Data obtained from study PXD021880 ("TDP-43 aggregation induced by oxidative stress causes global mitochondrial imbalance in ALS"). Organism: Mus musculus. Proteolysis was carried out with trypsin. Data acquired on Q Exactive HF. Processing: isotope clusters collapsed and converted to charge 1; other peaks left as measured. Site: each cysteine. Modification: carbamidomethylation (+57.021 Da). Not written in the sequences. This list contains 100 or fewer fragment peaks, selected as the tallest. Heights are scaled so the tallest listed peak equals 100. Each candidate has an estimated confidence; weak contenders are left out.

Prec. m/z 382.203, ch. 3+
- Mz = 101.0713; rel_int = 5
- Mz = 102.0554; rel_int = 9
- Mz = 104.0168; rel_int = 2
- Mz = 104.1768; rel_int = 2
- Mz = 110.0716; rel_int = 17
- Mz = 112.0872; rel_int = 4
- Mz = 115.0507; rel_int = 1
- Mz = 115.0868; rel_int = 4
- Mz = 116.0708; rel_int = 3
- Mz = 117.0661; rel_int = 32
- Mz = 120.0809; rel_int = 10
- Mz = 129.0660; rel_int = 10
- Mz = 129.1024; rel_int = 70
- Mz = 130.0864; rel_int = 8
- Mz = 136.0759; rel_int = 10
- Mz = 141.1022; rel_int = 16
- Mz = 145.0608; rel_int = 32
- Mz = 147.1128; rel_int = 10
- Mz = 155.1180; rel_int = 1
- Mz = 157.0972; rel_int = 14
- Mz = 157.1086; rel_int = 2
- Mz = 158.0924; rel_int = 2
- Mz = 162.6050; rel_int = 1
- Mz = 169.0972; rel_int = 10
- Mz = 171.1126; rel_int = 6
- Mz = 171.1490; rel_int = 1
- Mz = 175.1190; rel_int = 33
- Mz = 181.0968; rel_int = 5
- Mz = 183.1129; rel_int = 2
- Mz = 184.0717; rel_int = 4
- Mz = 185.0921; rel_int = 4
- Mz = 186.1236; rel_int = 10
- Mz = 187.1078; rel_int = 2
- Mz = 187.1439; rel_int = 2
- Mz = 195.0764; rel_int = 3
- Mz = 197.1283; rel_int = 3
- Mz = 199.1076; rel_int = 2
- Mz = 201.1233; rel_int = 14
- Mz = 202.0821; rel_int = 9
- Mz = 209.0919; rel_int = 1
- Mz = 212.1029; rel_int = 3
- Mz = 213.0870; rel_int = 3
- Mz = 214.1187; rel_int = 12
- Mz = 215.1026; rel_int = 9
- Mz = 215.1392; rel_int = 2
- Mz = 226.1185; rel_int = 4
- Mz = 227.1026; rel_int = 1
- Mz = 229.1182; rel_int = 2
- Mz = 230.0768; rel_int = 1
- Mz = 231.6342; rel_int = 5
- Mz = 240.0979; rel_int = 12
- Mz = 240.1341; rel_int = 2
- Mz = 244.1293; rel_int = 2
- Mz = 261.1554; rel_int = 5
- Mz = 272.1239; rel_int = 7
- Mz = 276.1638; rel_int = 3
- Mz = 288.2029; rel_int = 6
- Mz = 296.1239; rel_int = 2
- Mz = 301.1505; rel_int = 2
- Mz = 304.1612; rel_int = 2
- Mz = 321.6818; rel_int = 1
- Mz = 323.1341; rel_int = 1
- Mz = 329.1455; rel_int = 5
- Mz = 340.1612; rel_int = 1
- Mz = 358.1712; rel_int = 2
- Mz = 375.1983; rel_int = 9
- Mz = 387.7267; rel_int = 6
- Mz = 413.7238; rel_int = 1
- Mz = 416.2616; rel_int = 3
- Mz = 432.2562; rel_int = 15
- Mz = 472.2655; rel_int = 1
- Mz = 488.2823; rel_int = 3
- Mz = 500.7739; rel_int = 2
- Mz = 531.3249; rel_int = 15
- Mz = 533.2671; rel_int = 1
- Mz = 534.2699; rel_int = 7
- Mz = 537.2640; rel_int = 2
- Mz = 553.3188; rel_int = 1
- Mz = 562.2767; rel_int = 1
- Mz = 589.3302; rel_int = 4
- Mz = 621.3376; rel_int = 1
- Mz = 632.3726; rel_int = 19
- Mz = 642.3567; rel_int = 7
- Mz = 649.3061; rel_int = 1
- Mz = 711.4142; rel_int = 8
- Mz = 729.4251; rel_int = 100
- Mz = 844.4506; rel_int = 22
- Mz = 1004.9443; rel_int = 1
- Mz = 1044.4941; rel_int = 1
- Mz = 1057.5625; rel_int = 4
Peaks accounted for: {"immonium E": 102.0554, "immonium R-NH3": 112.0872, "internal GG": 115.0507, "a2+": 117.0661, "internal GV-CO": 129.1024, "b2+": 145.0608, "internal GV": 157.0972, "y1-H2O+": 157.1086, "y1-NH3+": 158.0924, "internal PT-CO": 171.1126, "y1+": 175.1190, "internal PT-H2O": 181.0968, "internal TV-H2O": 183.1129, "b3-H2O+": 184.0717, "internal DP-CO": 185.0921, "internal VD-CO": 187.1078, "internal PT": 199.1076, "internal TV": 201.1233, "b3+": 202.0821, "internal DP": 213.0870, "internal GGV": 214.1187, "internal VD": 215.1026, "internal GVD": 272.1239, "b4+": 301.1505, "y2+": 304.1612, "internal GGVD": 329.1455, "y7-H2O++": 413.7238, "y3+": 432.2562, "y8++": 472.2655, "y9++": 500.7739, "y4+": 531.3249, "y5+": 632.3726, "y6-H2O+": 711.4142, "y6+": 729.4251, "y7+": 844.4506, "y10+": 1057.5625}
Likeliest peptide: SGGVDPTVKER, firm
Modifications: none; Theoretical neutral mass: 1143.5884 Da; Intensity explained: 67%; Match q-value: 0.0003; Protein match: Gem-associated protein 5 (Gemin5, Q8BX17); Position in protein: 274-284; Protein's organism: Mus musculus; Neutral mass: 1143.587 Da; Residues whose order the peaks leave open: none